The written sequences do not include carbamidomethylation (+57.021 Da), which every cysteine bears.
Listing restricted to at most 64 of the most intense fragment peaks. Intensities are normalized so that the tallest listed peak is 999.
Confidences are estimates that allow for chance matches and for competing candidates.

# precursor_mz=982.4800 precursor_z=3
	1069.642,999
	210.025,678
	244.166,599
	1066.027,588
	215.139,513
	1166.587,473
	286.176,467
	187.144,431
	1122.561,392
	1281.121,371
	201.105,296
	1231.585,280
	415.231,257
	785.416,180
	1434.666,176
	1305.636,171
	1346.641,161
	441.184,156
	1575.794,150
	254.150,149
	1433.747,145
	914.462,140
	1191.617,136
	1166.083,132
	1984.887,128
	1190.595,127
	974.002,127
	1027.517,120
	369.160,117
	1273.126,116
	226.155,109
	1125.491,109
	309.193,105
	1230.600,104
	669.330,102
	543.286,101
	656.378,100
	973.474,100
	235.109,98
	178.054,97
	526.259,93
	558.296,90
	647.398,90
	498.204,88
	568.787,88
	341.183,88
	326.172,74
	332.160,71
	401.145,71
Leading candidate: VGPMTESLGQGQGQAAKDYIEELQGNPK, near certain, 99%
PTMs: none | Elemental formula: C125H201N35O45S | Theoretical neutral mass: 2944.4237 Da | Mass error: -1.9 ppm | Explained intensity: 40% | Backbone bonds with an ion: 17 of 27 | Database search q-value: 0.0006 | Protein: Apolipoprotein A-II (LOC106605687, A0A1S3RYP1) | Location: 97-124 | Specificity: one end was not made by the enzyme
Matched peaks:
- y2, 244.166
- y4, 415.231
- y5, 543.286
- y6, 656.378
- y7, 785.416
- y8, 914.462
- y10, 1190.595
- y11, 1305.636
- y12, 1433.747
- y14, 1575.794
- y18++, 973.474
- y20++, 1066.027
- y21++, 1122.561
- y22++, 1166.083
- y23++, 1230.600
- y24++, 1281.121
- y25++, 1346.641
- b3, 254.150
- y3-NH3, 341.183
- y5-NH3, 526.259
- a3, 226.155

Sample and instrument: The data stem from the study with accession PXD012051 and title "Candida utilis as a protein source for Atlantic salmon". The sample was sourced from Salmo salar. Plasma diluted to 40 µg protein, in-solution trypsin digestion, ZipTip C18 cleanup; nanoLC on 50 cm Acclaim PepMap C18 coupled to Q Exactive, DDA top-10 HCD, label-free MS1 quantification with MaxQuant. Recorded for this sample: material: blood plasma. The peptides result from digestion with trypsin. The data come from Q Exactive.